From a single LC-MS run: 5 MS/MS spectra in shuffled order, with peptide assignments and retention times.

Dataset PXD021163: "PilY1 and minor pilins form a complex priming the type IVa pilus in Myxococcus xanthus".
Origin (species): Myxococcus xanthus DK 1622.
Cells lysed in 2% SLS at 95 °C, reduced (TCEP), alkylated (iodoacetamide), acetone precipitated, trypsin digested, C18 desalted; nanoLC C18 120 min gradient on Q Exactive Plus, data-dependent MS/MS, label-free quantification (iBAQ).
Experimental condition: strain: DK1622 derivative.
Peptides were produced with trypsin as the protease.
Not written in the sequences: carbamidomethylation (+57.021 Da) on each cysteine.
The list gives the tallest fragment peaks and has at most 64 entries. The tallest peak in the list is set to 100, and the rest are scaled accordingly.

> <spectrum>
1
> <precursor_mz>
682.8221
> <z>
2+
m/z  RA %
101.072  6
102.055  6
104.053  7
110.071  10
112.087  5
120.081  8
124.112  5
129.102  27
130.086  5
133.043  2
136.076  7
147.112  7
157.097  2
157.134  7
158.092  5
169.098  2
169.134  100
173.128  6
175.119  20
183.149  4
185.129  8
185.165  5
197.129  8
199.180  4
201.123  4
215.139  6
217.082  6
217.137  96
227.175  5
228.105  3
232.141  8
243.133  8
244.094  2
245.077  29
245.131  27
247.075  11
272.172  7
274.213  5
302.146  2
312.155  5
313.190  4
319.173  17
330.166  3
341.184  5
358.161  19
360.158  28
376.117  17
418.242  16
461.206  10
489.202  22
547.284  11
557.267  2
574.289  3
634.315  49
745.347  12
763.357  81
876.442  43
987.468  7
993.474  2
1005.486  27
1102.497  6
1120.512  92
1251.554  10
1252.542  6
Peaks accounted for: 102.055 (immonium E), 104.053 (immonium M), 112.087 (immonium R-NH3), 158.092 (y1-NH3), 175.119 (y1), 215.139 (internal EI-CO), 217.082 (internal ES), 217.137 (a2), 232.141 (y2), 243.133 (internal EI), 245.077 (internal N[+0.9840]E), 245.131 (b2), 247.075 (internal MN[+0.9840]), 302.146 (y3-NH3), 312.155 (internal IES-H2O), 319.173 (y3), 330.166 (internal IES), 358.161 (internal N[+0.9840]EI), 360.158 (b3), 376.117 (internal MN[+0.9840]E), 418.242 (y4), 461.206 (a4), 489.202 (b4), 547.284 (y5), 634.315 (y6), 745.347 (y7-H2O), 763.357 (y7), 876.442 (y8), 987.468 (y9-H2O), 1005.486 (y9), 1102.497 (y10-H2O), 1120.512 (y10), 1251.554 (y11)
ID: LMN[+0.9840]EIESEVSGR [99%]
Recorded at 50.0 min

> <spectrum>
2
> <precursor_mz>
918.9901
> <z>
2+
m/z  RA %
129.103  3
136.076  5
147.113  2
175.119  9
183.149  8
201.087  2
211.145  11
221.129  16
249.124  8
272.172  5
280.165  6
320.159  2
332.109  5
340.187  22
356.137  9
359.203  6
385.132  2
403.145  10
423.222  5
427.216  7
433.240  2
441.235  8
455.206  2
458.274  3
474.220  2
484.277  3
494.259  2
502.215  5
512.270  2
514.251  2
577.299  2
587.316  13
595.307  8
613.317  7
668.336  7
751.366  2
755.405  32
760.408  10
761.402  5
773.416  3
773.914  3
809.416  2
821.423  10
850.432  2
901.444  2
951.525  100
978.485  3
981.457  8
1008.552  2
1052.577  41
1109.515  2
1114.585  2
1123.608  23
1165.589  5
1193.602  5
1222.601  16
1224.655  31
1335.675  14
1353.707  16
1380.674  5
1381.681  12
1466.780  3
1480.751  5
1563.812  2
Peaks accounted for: 175.119 (y1), 183.149 (internal PL-CO), 201.087 (internal AE), 211.145 (internal PL), 272.172 (y2), 340.187 (internal PLE), 359.203 (y3), 427.216 (internal SPLE), 441.235 (internal PLET), 458.274 (y4), 484.277 (b5), 494.259 (internal PVPAE), 512.270 (internal PLETA), 587.316 (y5), 595.307 (b6-H2O), 613.317 (b6), 755.405 (y7), 773.416 (y15-H2O²⁺), 773.914 (y15-NH3²⁺), 951.525 (y9), 1052.577 (y10), 1123.608 (y11), 1224.655 (y12), 1335.675 (y13-H2O), 1353.707 (y13), 1466.780 (y14)
ID: VSSPLETATPVPAEVSPR [99%]
Recorded at 57.2 min

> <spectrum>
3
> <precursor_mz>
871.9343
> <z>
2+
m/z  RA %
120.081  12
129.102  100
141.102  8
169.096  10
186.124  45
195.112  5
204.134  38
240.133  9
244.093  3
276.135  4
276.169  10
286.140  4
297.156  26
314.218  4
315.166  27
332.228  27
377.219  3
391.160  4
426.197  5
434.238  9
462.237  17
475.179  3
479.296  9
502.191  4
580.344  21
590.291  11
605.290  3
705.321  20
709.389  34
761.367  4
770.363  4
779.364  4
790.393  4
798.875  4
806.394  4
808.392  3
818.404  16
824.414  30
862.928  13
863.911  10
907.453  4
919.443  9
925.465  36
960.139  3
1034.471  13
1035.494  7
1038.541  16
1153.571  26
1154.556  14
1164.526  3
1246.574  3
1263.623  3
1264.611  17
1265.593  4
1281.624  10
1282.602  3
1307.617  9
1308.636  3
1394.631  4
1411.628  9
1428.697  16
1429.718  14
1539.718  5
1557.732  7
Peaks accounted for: 120.081 (immonium F), 129.102 (y1-H2O), 169.096 (b2-NH3), 186.124 (b2), 204.134 (y2), 244.093 (internal QD), 276.135 (internal FQ), 276.169 (internal FK), 297.156 (b3-H2O), 314.218 (y3-H2O), 315.166 (b3), 332.228 (y3), 377.219 (internal TFK), 391.160 (internal FQD), 434.238 (a4), 462.237 (b4), 479.296 (y4), 580.344 (y5), 590.291 (b5), 705.321 (b6), 709.389 (y6), 761.367 (b13-H2O²⁺), 770.363 (b13²⁺), 779.364 (y13²⁺), 798.875 (b14²⁺), 806.394 (y7-H2O), 818.404 (b7), 824.414 (y7), 862.928 (parent-H2O²⁺), 907.453 (y8-H2O), 919.443 (b8), 925.465 (y8), 1034.471 (b9), 1038.541 (y9), 1153.571 (y10), 1246.574 (b11-H2O), 1263.623 (y11-H2O), 1264.611 (y11-NH3), 1281.624 (y11), 1394.631 (b12-NH3), 1411.628 (b12), 1428.697 (y12), 1539.718 (b13), 1557.732 (y13)
ID: GKEFQDITN[+0.9840]ETFKGK [99%]
Recorded at 31.3 min

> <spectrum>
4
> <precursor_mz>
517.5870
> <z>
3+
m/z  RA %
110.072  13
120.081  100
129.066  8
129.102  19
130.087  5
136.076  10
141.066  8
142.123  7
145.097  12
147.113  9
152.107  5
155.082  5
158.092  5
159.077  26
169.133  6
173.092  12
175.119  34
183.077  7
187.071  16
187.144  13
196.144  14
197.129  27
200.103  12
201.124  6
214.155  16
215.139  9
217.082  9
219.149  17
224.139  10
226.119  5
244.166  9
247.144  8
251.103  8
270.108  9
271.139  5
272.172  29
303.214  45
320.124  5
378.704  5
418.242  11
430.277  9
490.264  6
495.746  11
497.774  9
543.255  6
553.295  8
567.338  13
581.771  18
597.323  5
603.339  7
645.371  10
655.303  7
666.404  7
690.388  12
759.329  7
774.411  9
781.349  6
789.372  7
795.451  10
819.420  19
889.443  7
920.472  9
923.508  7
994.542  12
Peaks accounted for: 120.081 (immonium F), 158.092 (y1-NH3), 175.119 (y1), 214.155 (a2), 224.139 (b2-H2O), 303.214 (y2), 320.124 (internal FGD), 378.704 (y6-H2O²⁺), 418.242 (y3), 495.746 (y8²⁺), 543.255 (b5-H2O), 581.771 (y10²⁺), 645.371 (y5), 655.303 (y11²⁺), 759.329 (b7-H2O), 774.411 (y6), 889.443 (y7)
ID: QLFGDTDEQVN[+0.9840]KR [99%]
Recorded at 30.3 min

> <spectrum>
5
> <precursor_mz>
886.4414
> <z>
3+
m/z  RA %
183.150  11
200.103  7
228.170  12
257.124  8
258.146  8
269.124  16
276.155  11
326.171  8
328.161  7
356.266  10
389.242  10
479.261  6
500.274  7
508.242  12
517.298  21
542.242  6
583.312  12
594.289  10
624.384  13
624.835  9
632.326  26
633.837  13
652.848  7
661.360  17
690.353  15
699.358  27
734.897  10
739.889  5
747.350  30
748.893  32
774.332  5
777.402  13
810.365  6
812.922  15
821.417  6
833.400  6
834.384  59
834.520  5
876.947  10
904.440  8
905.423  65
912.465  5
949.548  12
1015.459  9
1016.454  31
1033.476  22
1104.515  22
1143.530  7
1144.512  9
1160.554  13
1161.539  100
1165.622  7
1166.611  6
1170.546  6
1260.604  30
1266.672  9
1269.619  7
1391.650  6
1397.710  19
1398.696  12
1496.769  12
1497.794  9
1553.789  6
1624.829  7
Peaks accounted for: 200.103 (internal AQ), 228.170 (b2), 257.124 (internal GAQ), 258.146 (y2-H2O), 269.124 (internal PGN), 276.155 (y2), 326.171 (internal PLD), 328.161 (internal GAQA), 356.266 (b3), 389.242 (y3), 479.261 (internal PGNPL), 500.274 (y4-NH3), 508.242 (y9-H2O²⁺), 517.298 (y4), 542.242 (internal PLDTD), 583.312 (b11²⁺), 594.289 (internal PGNPLD), 624.384 (b6), 624.835 (b12-H2O²⁺), 632.326 (y5), 633.837 (b12²⁺), 690.353 (b13-H2O²⁺), 699.358 (b13²⁺), 739.889 (b14-H2O²⁺), 747.350 (y6), 748.893 (b14²⁺), 777.402 (b15²⁺), 812.922 (b16²⁺), 834.384 (y7), 834.520 (b8), 876.947 (b17²⁺), 905.423 (y8), 912.465 (b18²⁺), 949.548 (b9), 1015.459 (y9-H2O), 1016.454 (y9-NH3), 1033.476 (y9), 1104.515 (y10), 1143.530 (y11-H2O), 1144.512 (y11-NH3), 1161.539 (y11), 1165.622 (b11), 1260.604 (y12), 1266.672 (b12), 1391.650 (y13), 1397.710 (b13), 1496.769 (b14), 1553.789 (b15), 1624.829 (b16)
ID: KVKPGNPLDTDTMVGAQASN[+0.9840]DQLEK [99%]
Recorded at 42.4 min